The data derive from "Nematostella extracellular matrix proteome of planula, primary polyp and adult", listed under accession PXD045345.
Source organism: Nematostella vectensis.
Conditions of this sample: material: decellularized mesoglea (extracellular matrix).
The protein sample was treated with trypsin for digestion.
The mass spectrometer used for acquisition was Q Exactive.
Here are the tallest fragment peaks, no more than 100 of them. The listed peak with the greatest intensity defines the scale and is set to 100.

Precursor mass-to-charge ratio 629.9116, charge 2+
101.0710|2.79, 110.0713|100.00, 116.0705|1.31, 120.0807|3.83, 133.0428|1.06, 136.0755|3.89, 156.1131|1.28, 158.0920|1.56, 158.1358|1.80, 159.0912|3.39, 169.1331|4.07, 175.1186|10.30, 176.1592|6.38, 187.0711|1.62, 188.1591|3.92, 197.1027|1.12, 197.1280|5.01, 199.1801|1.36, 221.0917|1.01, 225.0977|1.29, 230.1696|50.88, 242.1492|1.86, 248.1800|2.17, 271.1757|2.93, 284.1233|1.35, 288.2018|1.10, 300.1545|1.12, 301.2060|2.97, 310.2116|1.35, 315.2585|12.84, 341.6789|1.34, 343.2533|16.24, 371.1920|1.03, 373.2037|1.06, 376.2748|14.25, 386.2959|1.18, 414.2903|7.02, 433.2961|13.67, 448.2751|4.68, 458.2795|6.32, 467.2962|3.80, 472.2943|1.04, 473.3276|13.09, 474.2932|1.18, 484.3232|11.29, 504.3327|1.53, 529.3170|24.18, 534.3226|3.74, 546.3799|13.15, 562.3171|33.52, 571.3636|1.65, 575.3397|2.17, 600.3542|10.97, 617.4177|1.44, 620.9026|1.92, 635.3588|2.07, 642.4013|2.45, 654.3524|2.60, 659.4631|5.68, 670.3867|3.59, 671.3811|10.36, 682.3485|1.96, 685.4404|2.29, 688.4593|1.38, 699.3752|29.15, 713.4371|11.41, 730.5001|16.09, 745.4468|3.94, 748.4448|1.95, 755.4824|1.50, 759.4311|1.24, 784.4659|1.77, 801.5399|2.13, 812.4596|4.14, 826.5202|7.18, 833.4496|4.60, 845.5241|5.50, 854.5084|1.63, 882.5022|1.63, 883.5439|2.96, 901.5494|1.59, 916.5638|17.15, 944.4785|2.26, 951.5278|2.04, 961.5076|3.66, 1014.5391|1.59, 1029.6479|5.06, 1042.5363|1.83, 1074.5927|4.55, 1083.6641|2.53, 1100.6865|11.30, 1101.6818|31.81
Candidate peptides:
1) (+229.16)-IADAILGK(+229.16) (confidence 0.99)
Mods: a TMT 6/10/11-plex tag on the N-terminus and a TMT 6/10/11-plex tag on K8
Chemical formula: C52[13C]8H105N11[15N]2O15
Theoretical neutral mass: 1257.8062 Da
Precursor error: +1.9 ppm
Share of listed intensity explained: 37%
Measured neutral mass: 1257.809 Da
Fragment ions: 230.1696: intact tag, 300.1545: internal DAI, 315.2585: a1+, 343.2533: b1+, 371.1920: internal ADAI, 376.2748: y1+, 386.2959: a2+, 414.2903: b2+, 433.2961: y2+, 529.3170: b3+, 546.3799: y3+, 600.3542: b4+, 620.9026: parent-H2O++, 659.4631: y4+, 685.4404: a5+, 713.4371: b5+, 730.5001: y5+, 826.5202: b6+, 845.5241: y6+, 883.5439: b7+, 916.5638: y7+